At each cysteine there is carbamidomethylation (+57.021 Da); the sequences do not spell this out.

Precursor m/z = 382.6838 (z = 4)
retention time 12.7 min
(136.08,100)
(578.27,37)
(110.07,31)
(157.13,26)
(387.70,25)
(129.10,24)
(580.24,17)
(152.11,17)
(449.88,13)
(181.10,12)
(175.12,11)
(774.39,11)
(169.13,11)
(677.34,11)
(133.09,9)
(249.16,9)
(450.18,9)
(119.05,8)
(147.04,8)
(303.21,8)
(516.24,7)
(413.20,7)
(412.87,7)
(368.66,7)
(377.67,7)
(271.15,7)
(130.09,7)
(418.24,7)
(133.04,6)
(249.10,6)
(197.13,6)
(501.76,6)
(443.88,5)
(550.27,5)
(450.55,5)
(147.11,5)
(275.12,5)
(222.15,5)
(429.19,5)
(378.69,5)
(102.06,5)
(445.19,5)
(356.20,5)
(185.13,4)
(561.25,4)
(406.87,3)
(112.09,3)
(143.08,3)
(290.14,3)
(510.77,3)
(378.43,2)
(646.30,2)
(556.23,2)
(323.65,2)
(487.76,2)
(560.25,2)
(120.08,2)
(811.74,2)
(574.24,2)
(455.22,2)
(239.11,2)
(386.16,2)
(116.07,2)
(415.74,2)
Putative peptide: YQHHSTPVCDRK
Estimated probability: 0.99
Competing matches: none in contention
PTMs: only the fixed ones
Elemental formula: C64H98N22O20S
Calculated monoisotopic mass: 1526.7048 Da
Cleavages seen: 8 of 11
Measured neutral mass: 1526.706 Da
Residues whose order the peaks leave open: Y1-Q2, H4-T6
Assigned peaks:
(136.08,100) "immonium Y"
(578.27,37) "y4"
(110.07,31) "immonium H"
(157.13,26) "?"
(387.70,25) "y6²⁺"
(129.10,24) "y1-H2O"
(580.24,17) "?"
(152.11,17) "y2²⁺"
(449.88,13) "?"
(181.10,12) "?"
(175.12,11) "?"
(774.39,11) "y6"
(169.13,11) "internal PV-CO"
(677.34,11) "y5"
(133.09,9) "?"
(249.16,9) "?"
(450.18,9) "?"
(119.05,8) "?"
(147.04,8) "?"
(303.21,8) "y2"
(516.24,7) "?"
(413.20,7) "y10³⁺ isotope"
(412.87,7) "y10³⁺"
(368.66,7) "b6-H2O²⁺"
(377.67,7) "b6²⁺"
(271.15,7) "?"
(130.09,7) "y1-NH3"
(418.24,7) "y3"
(133.04,6) "immonium C(cam)"
(249.10,6) "?"
(197.13,6) "internal PV"
(501.76,6) "?"
(443.88,5) "?"
(550.27,5) "y9²⁺"
(450.55,5) "?"
(147.11,5) "y1"
(275.12,5) "internal HH"
(222.15,5) "?"
(429.19,5) "b3"
(378.69,5) "?"
(102.06,5) "?"
(445.19,5) "?"
(356.20,5) "?"
(185.13,4) "?"
(561.25,4) "y4-NH3"
(406.87,3) "?"
(112.09,3) "immonium R-NH3"
(143.08,3) "?"
(290.14,3) "?"
(510.77,3) "?"
(378.43,2) "prec-NH3⁴⁺"
(646.30,2) "?"
(556.23,2) "?"
(323.65,2) "?"
(487.76,2) "?"
(560.25,2) "y4-H2O"
(120.08,2) "?"
(811.74,2) "?"
(574.24,2) "?"
(455.22,2) "?"
(239.11,2) "?"
(386.16,2) "?"
(116.07,2) "?"
(415.74,2) "?"

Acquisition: The sample is from Homo sapiens. Experimental condition: strain: HEK293T; medium: DMEM with 10% fetal calf serum and 2 mM glutamine; method: Q Exactive, HCD, label-free. The proteins were cleaved with trypsin. Spectra were acquired by HCD fragmentation.